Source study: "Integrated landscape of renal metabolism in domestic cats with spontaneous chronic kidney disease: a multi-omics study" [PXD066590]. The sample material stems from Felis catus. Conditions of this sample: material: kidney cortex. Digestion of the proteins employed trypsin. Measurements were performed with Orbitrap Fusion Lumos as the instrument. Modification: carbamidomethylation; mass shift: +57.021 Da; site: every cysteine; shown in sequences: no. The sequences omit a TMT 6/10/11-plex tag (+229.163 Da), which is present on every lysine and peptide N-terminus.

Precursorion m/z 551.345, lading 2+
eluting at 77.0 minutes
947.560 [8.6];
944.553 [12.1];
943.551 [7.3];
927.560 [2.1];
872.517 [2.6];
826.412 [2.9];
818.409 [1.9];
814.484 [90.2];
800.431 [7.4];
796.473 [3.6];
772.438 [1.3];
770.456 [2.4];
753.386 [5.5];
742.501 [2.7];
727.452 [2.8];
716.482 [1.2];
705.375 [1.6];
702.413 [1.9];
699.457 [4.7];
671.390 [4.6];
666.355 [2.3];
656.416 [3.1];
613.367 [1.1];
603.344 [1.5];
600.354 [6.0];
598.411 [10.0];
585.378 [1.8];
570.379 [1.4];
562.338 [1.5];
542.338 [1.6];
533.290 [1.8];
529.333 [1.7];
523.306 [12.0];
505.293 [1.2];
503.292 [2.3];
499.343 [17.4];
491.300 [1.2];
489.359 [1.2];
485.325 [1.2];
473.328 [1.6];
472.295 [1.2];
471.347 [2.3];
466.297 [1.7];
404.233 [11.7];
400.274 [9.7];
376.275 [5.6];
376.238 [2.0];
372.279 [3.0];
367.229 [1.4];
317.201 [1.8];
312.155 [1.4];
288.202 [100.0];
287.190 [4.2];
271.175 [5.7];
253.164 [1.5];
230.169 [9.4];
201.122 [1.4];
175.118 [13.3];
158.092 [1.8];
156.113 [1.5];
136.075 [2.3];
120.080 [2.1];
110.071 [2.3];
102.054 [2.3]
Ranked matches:
1) GLVVTDLR - 0.99
Modifications: only the fixed ones | Intensity explained: 66% | Backbone bonds with an ion: 7 of 7 | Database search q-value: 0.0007 | Precursor neutral mass: 1100.675 Da | Stretches of unproven order: none
Fragment ions: 158.092 y1-NH3+, 175.118 y1+, 201.122 internal VT, 230.169 whole tag, 271.175 y2-NH3+, 287.190 b1+, 288.202 y2+, 372.279 a2+, 400.274 b2+, 471.347 a3+, 499.343 b3+, 542.338 precursor-H2O++, 598.411 b4+, 603.344 y5+, 699.457 b5+, 702.413 y6+, 796.473 b6-H2O+, 814.484 b6+, 927.560 b7+